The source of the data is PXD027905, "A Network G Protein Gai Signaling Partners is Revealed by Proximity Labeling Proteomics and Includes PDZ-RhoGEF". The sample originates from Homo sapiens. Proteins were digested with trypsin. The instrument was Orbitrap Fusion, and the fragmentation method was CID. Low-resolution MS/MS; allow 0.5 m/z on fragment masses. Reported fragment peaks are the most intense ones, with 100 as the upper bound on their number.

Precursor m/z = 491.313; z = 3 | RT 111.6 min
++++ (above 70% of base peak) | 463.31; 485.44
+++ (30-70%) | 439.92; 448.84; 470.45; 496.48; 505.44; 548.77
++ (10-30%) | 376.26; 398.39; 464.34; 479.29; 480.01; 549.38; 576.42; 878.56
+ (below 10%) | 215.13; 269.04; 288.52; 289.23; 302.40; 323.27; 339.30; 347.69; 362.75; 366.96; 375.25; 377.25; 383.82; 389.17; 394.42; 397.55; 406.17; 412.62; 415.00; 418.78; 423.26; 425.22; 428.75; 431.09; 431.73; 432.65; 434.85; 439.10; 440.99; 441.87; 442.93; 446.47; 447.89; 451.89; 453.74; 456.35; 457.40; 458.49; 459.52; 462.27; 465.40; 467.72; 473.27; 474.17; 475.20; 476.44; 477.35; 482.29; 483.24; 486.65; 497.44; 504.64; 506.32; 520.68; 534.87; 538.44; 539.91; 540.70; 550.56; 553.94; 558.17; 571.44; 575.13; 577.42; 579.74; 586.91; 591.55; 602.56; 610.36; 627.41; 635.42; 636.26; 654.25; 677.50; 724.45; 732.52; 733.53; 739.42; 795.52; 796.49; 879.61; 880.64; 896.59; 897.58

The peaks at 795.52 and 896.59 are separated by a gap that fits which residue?
The gap equals 101.07 and corresponds to threonine (T), which has a residue mass of 101.05.

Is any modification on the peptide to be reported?
Yes, record a TMT 6/10/11-plex tag on the N-terminus and a TMT 6/10/11-plex tag on K10.

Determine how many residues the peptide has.
10 amino acid residues.

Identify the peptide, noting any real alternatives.
* (tmt)-LLPGNATISK(tmt), probability 0.99

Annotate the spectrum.
376.26 y1 | 463.31 y2 | 576.42 y3 | 677.50 y4 | 431.73 y6(2+) | 456.35 b2 | 610.36 b4 | 724.45 b5 | 362.75 b5(2+) | 795.52 b6 | 398.39 b6(2+) | 896.59 b7 | 448.84 b7(2+) | 505.44 b8(2+) | 548.77 b9(2+) | 878.56 b7-18 | 439.92 b7-18(2+) | 496.48 b8-18(2+) | 485.44 precursor-18(3+) | 377.25 y1 isotope | 457.40 b2 isotope | 464.34 y2 isotope | 577.42 y3 isotope | 796.49 b6 isotope | 879.61 b7-18 isotope | 897.58 b7 isotope

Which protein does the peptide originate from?
Protein mono-ADP-ribosyltransferase PARP14 (PARP14, Q460N5), residues 859 to 868.

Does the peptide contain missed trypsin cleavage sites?
There are none.

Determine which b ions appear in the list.
b2, b4, b5, b6, b7, b8 and b9.